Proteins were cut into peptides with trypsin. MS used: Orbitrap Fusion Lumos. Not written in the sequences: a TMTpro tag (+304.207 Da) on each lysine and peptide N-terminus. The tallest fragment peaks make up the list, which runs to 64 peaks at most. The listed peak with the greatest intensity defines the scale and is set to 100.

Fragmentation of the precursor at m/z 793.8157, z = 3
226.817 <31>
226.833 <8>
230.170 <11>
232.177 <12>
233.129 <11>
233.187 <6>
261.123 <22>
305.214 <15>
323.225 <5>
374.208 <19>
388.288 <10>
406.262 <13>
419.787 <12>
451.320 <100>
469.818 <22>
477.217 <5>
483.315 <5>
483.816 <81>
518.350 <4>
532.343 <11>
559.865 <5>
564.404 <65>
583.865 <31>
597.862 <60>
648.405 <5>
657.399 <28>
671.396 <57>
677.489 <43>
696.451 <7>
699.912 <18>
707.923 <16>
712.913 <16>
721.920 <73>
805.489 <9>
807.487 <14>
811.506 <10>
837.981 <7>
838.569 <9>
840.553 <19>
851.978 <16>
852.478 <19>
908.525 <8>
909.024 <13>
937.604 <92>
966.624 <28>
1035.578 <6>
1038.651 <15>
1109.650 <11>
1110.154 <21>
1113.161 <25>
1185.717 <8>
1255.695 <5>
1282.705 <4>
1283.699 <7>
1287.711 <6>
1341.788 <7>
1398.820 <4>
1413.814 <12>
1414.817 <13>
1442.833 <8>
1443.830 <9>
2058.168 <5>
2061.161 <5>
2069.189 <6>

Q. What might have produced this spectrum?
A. TKQPMFTPYLIK - 0.99

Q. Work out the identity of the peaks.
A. {"y1": 451.320, "y5": 937.604, "b3^2": 483.816, "b7^2": 721.920, "y2": 564.404, "b5^2": 597.862, "b6^2": 671.396, "y3": 677.489, "b3": 966.624, "internal PY": 261.123, "y4": 840.553, "internal PYL": 374.208, "b9^2+i": 852.478, "b9^2": 851.978, "b7-H2O^2": 712.913, "y6": 1038.651, "tag ion": 305.214, "y9+i": 1414.817, "b1": 406.262, "b10^2+i": 909.024, "y9": 1413.814, "b2^2": 419.787, "b4^2": 532.343, "internal PY-CO": 233.129, "b7+i": 1443.830, "b2": 838.569, "b10^2": 908.525, "b7": 1442.833, "y7": 1185.717, "b6": 1341.788, "internal PMFT": 477.217}